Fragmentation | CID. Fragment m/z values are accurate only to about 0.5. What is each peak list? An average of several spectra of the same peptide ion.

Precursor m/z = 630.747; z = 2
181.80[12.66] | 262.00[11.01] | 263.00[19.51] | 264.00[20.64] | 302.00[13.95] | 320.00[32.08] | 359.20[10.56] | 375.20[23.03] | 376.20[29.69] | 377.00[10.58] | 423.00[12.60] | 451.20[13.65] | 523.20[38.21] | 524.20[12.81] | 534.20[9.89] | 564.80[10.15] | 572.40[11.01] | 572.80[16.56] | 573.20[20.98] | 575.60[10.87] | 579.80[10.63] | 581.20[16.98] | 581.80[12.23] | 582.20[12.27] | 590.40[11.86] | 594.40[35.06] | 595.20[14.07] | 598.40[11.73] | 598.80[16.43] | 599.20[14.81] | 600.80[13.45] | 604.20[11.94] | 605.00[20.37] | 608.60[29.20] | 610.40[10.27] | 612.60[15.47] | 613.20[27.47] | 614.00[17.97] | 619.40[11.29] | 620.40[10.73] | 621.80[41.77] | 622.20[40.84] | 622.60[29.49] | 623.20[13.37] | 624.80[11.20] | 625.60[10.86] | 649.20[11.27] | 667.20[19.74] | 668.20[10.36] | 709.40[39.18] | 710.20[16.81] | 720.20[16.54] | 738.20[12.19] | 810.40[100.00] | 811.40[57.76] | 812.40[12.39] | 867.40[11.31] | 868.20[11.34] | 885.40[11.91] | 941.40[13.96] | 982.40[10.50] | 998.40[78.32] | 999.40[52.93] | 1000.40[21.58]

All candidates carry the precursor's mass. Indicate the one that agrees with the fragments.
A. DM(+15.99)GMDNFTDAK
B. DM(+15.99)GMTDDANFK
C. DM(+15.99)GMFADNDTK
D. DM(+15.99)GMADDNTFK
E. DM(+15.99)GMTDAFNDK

Which one? E, DM(+15.99)GMTDAFNDK. b and y ions matched to peaks: 8 for A, 10 for B, 8 for C, 7 for D and 15 for E.

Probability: 0.99
Fragment assignments: 262.00 [y2], 263.00 [b2], 302.00 [b3-H2O], 320.00 [b3], 359.20 [y3-NH3], 376.20 [y3], 451.20 [b4], 523.20 [y4], 524.20 [y4 M+1], 534.20 [b5-H2O], 573.20 [y10^2], 594.40 [y5], 621.80 [prec-H2O^2], 649.20 [b6-H2O], 667.20 [b6], 668.20 [b6 M+1], 709.40 [y6], 720.20 [b7-H2O], 738.20 [b7], 810.40 [y7], 811.40 [y7 M+1], 867.40 [b8-H2O], 885.40 [b8], 941.40 [y8], 998.40 [y9]